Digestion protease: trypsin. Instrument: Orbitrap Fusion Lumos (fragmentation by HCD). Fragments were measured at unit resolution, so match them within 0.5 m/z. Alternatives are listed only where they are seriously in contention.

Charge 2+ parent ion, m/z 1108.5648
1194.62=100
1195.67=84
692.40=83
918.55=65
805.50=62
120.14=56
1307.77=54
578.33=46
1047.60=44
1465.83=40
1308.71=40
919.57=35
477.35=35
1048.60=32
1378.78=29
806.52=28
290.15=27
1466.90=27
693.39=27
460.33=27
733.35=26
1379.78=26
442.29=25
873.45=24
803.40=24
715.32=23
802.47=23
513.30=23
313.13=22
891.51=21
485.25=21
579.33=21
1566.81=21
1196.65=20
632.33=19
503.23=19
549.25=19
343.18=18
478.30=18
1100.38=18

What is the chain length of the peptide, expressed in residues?
Its length is 21 residues.

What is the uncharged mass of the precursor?
2215.115 Da, calculated as (m/z − 1.00728) × 2.

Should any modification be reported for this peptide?
Yes, the peptide has carbamidomethylation on C18.

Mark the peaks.
477.35	y4
578.33	y5
692.40	y6
805.50	y7
918.55	y8
1047.60	y9
1194.62	y10
1307.77	y11
1378.78	y12
1465.83	y13
1566.81	y14
290.15	b3
478.30	b5
549.25	b6
632.33	b7-H2O
733.35	b8-H2O
891.51	b10-H2O
460.33	b5-H2O or y4-NH3
1100.38	precursor-NH3^2
120.14	imm. F
579.33	y5 isotope
693.39	y6 isotope
806.52	y7 isotope
919.57	y8 isotope
1048.60	y9 isotope
1195.67	y10 isotope
1308.71	y11 isotope
1379.78	y12 isotope
1466.90	y13 isotope

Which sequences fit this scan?
AAFSTATTSAIFELLNTC[Carbamidomethyl]GIK
ID confidence: very high, 99%

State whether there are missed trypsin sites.
The peptide contains none.